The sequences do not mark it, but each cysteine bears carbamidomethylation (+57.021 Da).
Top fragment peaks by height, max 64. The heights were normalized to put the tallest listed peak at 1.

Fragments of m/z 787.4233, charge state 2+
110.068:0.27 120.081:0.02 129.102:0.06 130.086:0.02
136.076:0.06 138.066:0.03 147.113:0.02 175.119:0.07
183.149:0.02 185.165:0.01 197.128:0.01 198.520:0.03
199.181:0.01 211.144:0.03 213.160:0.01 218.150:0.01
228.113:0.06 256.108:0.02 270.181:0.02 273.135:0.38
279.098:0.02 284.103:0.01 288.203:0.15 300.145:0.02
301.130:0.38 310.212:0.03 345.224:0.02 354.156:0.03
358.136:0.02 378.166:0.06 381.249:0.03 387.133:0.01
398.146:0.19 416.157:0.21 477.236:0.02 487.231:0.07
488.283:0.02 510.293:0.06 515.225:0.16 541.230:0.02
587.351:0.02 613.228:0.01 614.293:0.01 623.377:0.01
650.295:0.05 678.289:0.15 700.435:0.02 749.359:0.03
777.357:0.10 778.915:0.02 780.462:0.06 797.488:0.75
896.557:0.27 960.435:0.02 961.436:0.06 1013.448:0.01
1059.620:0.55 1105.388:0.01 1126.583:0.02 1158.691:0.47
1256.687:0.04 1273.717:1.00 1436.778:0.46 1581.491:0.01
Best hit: HYDVYVPLVAEIR
Estimated confidence: 99%
Precursor mass error: +1.3 ppm
Explained intensity: 88%
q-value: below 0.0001
Observed mass: 1572.832 Da
Peak annotations: 136.08 is immonium Y | 175.12 is y1 | 183.15 is int(PL-CO) | 185.17 is int(LV-CO) | 197.13 is int(VP) | 211.14 is int(PL) | 213.16 is int(LV) | 273.14 is a2 | 279.10 is int(YD) | 288.20 is y2 | 301.13 is b2 | 310.21 is int(VPL) | 378.17 is int(YDV) | 381.25 is int(PLVA) | 398.15 is b3-H2O | 416.16 is b3 | 477.24 is int(DVYV) | 487.23 is a4 | 488.28 is y4 | 510.29 is int(PLVAE) | 515.23 is b4 | 541.23 is int(YDVY) | 587.35 is y5 | 623.38 is int(PLVAEI) | 650.30 is a5 | 678.29 is b5 | 700.44 is y6 | 749.36 is a6 | 777.36 is b6 | 778.92 is precursor-NH3(2+) | 780.46 is y7-NH3 | 797.49 is y7 | 896.56 is y8 | 1059.62 is y9 | 1158.69 is y10 | 1256.69 is y11-NH3 | 1273.72 is y11 | 1436.78 is y12

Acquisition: Sample details: organism: Treponema phagedenis; material: cell pellet. Enzymatic digestion was performed using trypsin. Note that the instrument was Q Exactive.